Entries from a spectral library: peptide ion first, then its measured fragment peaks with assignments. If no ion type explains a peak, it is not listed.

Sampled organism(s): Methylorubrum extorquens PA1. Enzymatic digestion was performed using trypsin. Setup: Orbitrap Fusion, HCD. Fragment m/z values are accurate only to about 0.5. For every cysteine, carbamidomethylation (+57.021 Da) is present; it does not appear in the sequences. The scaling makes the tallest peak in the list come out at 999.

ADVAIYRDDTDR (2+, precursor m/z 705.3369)
612.5, 999 <y10^2+>
175.1, 282 <y1>
1235.6, 206 <b11>
391.2, 202 <y3>
1019.5, 177 <b9>
1236.6, 124 <b11 iso1>
462.2, 121 <y7-H2O^2+ or y7-NH3^2+>
696.5, 114 <precursor-H2O^2+>
506.2, 89 <y4>
904.5, 83 <b8>
357.1, 78 <b4>
1020.6, 75 <b9 iso1>
286.0, 64 <b3>
923.5, 64 <y7-NH3>
1107.5, 41 <y9-NH3>
603.2, 33 <y5-H2O>
158.1, 31 <y1-NH3>
329.1, 28 <a4>
Confidence: 99%

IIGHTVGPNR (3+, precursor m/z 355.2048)
643.4, 999 <y6>
542.3, 788 <y5>
443.2, 675 <y4>
644.3, 517 <y6 iso1>
199.3, 387 <a2>
543.4, 276 <y5 iso1>
110.3, 270 <imm H>
386.2, 237 <y3>
444.2, 207 <y4 iso1>
426.2, 182 <y4-NH3>
175.1, 179 <y1>
390.6, 156 <y7^2+>
289.0, 108 <y2>
311.3, 94 <b6^2+>
158.1, 86 <y1-NH3>
284.2, 86 <b3>
780.5, 84 <y7>
Confidence: 99%

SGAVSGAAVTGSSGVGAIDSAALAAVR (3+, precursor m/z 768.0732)
416.2, 999 <y4>
873.5, 983 <y9>
758.6, 971 <y8>
601.3, 954 <b8>
600.5, 918 <y6>
762.4, 835 <precursor-H2O^3+>
1064.5, 670 <b26^2+>
671.6, 615 <y7>
216.1, 595 <b3>
1114.7, 563 <y12>
175.0, 545 <y1>
530.4, 516 <b7>
345.2, 465 <y3>
635.9, 456 <y14^2+>
Confidence: 99%